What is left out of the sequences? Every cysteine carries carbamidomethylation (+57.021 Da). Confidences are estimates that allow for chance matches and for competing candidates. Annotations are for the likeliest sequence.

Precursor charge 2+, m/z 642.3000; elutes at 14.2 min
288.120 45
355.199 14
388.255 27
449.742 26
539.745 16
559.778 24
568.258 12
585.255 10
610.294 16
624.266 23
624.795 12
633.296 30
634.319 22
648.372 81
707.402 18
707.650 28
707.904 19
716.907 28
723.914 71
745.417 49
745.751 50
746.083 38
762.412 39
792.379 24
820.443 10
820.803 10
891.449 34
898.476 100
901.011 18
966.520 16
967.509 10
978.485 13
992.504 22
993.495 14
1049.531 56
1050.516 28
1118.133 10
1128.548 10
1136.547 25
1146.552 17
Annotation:
m/z 288.120: int GTE
m/z 388.255: y4
m/z 559.778: y11-18^2+
m/z 633.296: parent-18^2+
m/z 648.372: y6
m/z 762.412: y7
m/z 891.449: y8
m/z 992.504: y9
m/z 1049.531: y10
m/z 1136.547: y11
Interpretation: M[Oxidation]SGTENPYGLAK
Confidence in the match: secure, 99%
Formula: C54H86N14O20S | Calculated mass: 1282.5864 Da | Cleavages seen: 7 of 11 | Protein: succinate dehydrogenase (sdhA, A0A7Y4IDG7) | Taxon: Myxococcus xanthus | Residues whose order the peaks leave open: P7-Y8, G9-K12

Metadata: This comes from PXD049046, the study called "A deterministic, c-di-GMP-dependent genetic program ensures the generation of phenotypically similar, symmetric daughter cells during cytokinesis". The sample was prepared from Myxococcus xanthus. Conditions of this sample: material: cells; treatment: biotin 100 µM and cephalexin 35 µg/ml; time: 4 h; medium: 1% CTT liquid medium; extract: streptavidin enrichment of biotinylated proteins, on-bead tryptic digest. The digestion used trypsin. The measurements used Orbitrap Exploris 480 as the mass spectrometer and HCD for fragmentation.